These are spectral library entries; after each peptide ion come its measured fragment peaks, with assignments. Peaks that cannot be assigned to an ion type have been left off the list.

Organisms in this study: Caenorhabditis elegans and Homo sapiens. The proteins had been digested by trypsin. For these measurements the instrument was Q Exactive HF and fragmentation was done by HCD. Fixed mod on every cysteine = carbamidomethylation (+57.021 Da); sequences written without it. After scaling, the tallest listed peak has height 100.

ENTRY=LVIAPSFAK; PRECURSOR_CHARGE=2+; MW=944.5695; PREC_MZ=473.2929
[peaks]
70.066 | 13 imm(P)
72.081 | 27 imm(V)
84.081 | 7 imm(K-NH3)
86.097 | 100 imm(L/I)
120.081 | 20 imm(F)
129.102 | 11 y1-H2O
130.086 | 8 y1-NH3
147.113 | 13 y1
157.134 | 11 internal IA-CO
185.092 | 5 internal PS
185.129 | 6 internal IA
185.165 | 72 a2
201.124 | 7 y2-NH3
213.160 | 29 b2
218.150 | 6 y2
275.155 | 6 y5++
314.150 | 7 internal PSF-H2O
332.161 | 6 internal PSF
365.218 | 7 y3
403.196 | 9 internal APSF
549.303 | 32 y5
620.341 | 13 y6
733.425 | 15 y7
P(correct): 99%

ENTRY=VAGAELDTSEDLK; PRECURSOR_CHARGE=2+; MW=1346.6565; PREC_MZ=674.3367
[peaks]
102.055 | 34 imm(E)
129.102 | 61 y1-H2O
130.087 | 33 y1-NH3
143.118 | 94 a2
147.113 | 64 y1
171.113 | 91 b2
200.104 | 36 internal AGA
200.139 | 28 a3
228.135 | 100 b3
258.108 | 29 internal GAE
260.197 | 38 y2
330.166 | 91 internal LDT
692.349 | 30 y6
807.374 | 58 y7
920.461 | 44 y8
1049.497 | 30 y9
1177.559 | 44 y11
P(correct): 99%

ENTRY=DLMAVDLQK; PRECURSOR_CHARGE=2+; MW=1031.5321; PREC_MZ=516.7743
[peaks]
72.081 | 22 imm(V)
84.045 | 8 imm(Q-NH3)
84.081 | 12 imm(K-NH3)
86.097 | 100 imm(L/I)
101.071 | 9 imm(Q)
104.053 | 27 imm(M)
129.102 | 21 y1-H2O
130.087 | 13 y1-NH3
143.118 | 25 internal AV-CO
147.113 | 31 y1
171.113 | 11 internal AV
201.123 | 99 a2
229.118 | 36 b2
258.145 | 13 y2-NH3
286.140 | 16 internal AVD
503.283 | 9 y4
602.347 | 9 y5
673.391 | 15 y6
804.427 | 10 y7
P(correct): 99%

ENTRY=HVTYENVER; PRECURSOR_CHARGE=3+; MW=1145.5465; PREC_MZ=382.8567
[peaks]
84.045 | 46 imm(E-H2O)
87.056 | 16 imm(N)
102.055 | 59 imm(E)
110.072 | 63 imm(H)
136.076 | 98 imm(Y)
158.092 | 15 y1-NH3
175.119 | 70 y1
209.140 | 46 a2
237.135 | 100 b2
304.162 | 34 y2
338.182 | 24 b3
403.229 | 13 y3
483.233 | 11 b4-H2O
500.248 | 20 y4-NH3
517.274 | 19 y4
P(correct): 99%